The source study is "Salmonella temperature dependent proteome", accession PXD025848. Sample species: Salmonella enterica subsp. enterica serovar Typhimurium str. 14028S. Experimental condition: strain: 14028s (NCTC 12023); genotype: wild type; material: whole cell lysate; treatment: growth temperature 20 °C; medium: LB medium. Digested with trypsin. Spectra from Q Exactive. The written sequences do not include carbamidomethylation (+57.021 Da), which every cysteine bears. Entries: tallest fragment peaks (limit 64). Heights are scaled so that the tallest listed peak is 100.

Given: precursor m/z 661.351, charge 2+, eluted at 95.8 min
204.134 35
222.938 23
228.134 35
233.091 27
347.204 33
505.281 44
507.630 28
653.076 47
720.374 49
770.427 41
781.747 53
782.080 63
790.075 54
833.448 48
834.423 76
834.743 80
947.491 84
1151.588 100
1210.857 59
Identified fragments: 505.281 [y4+], 720.374 [y6+ +NT], 833.448 [y7+ +L], 947.491 [y8+ +N], 1151.588 [y10+ +GF], 228.134 [b3+ +VAG]
Shortlist:
#1 VAGFNLNTATWK [secure]
PTMs: none | Elemental formula: C61H92N16O17 | Share of listed intensity explained: 37% | Cleavages seen: 6 of 11 | Measured neutral mass: 1320.687 Da | Order not shown by the fragments: V1-A2, N7-T8, A9-K12